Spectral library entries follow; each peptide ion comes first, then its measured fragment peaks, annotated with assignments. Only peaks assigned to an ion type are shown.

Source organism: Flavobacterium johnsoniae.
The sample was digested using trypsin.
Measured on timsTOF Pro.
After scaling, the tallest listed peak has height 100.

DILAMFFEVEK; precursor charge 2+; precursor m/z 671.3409
201.122 13 "a2"
229.121 15 "b2"
342.199 7 "b3"
350.154 25 "AMF internal"
375.216 12 "y3"
413.237 35 "b4"
500.752 10 "y8²⁺"
504.262 20 "y4"
544.277 4 "b5"
651.336 42 "y5"
798.401 100 "y6"
929.444 76 "y7"
967.455 7 "b8"
1000.485 79 "y8"
1113.567 60 "y9"
Chance of being right: 99%

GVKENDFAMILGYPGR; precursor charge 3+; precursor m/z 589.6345
232.137 4 "y2"
244.093 6 "EN internal"
312.167 6 "y3-NH3"
329.193 16 "y3"
334.177 4 "LGY internal"
350.154 5 "FAM internal"
487.213 5 "KEND internal"
492.258 22 "y4"
496.732 4 "b9²⁺"
549.278 100 "y5"
643.297 7 "b6"
662.363 62 "y6"
775.442 19 "y7"
833.418 6 "a8"
861.410 41 "b8"
992.452 21 "b9"
Chance of being right: 99%

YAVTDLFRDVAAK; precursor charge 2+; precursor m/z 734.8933
334.174 2 "b3"
388.256 3 "y4"
435.227 1 "b4"
541.277 1 "b9²⁺"
617.840 2 "y11²⁺"
642.360 1 "y6-NH3"
659.384 1 "y6"
788.436 3 "y7-H2O"
1034.562 7 "y9"
1081.530 2 "b9"
1135.609 5 "y10"
1322.660 1 "b12"
1468.779 100 "precursor"
Chance of being right: 99%